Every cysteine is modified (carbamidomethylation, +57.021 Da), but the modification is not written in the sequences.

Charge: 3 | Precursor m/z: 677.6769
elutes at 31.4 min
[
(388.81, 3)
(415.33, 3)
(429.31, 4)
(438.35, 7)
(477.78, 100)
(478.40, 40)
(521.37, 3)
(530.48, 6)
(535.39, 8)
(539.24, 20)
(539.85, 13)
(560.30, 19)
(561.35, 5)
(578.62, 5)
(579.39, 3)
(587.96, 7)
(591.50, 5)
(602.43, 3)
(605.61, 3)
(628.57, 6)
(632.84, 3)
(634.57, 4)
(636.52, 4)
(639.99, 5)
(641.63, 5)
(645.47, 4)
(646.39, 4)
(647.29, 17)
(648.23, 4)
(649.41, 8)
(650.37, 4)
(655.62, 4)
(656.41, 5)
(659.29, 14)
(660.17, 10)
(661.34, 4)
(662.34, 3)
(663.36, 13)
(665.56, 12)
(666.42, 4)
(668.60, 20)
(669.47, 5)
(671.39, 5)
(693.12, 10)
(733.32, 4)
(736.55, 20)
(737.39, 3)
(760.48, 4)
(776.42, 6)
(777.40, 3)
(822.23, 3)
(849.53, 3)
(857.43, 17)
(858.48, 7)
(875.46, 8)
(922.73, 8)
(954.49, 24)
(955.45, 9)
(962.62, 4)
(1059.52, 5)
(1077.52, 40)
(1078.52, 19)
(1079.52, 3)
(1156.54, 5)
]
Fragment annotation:
560.30 → y5
647.29 → y6
760.48 → y7
857.43 → y8
954.49 → y9
477.78 → y9 2+
535.39 → y10 2+
663.36 → b6
776.42 → b7
875.46 → b8
962.62 → b9
1077.52 → b10
539.24 → b10 2+
587.96 → b11 2+
636.52 → b12 2+
693.12 → b13 2+
736.55 → b14 2+
1059.52 → b10-H2O
561.35 → y5 13C
648.23 → y6 13C
777.40 → b7 13C
858.48 → y8 13C
955.45 → y9 13C
1078.52 → b10 13C
Shortlist:
* PEEHAVLVSDPPLSPSSNR, 0.99
Mods: none; Formula: C87H139N25O31; Calculated monoisotopic mass: 2030.0069 Da; Error: +1.0 ppm; Share of listed intensity explained: 59%; Backbone bonds with an ion: 9 of 18; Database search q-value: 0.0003; Precursor neutral mass: 2030.009 Da; Order taken from the database: P1-V6, P15-R19

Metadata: The sample: run type: standard; material: synthetic tryptic peptide pool. The instrument was Orbitrap Fusion ETD, and the fragmentation method was CID. MS2 resolution: low (0.5 m/z tolerance). No biological sample was used; the peptides were synthesised.